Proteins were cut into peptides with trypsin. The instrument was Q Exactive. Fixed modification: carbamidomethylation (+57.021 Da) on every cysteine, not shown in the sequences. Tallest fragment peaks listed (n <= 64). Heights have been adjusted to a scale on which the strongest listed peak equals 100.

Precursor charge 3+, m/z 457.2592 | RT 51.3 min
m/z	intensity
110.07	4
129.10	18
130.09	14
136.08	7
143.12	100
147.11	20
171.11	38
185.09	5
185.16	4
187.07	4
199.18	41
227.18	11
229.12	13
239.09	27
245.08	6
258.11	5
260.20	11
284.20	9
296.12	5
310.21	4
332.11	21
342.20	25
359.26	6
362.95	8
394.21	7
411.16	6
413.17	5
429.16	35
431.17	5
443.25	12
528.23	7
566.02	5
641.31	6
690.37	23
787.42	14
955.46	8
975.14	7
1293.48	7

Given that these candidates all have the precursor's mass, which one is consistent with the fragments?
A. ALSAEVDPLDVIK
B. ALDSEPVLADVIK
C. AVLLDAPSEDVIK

Option: C; peptide: AVLLDAPSEDVIK. The matched b and y ions number 3 for A, 3 for B and 8 for C.

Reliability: 99%
Assigned peaks: a2+ 143.12, int(LL-CO) 199.18, b2+ 171.11, int(PSED) 429.16, int(LLD) 342.20, y6+ 690.37, int(SED) 332.11, y1+ 147.11, y1-H2O+ 129.10, y7+ 787.42, y1-NH3+ 130.09, int(LD) 229.12, int(LL) 227.18, y2+ 260.20, b3+ 284.20, int(PSEDV) 528.23, y7++ 394.21, int(ED) 245.08, y3+ 359.26, int(SEDV) 431.17, int(PS) 185.09, int(DA) 187.07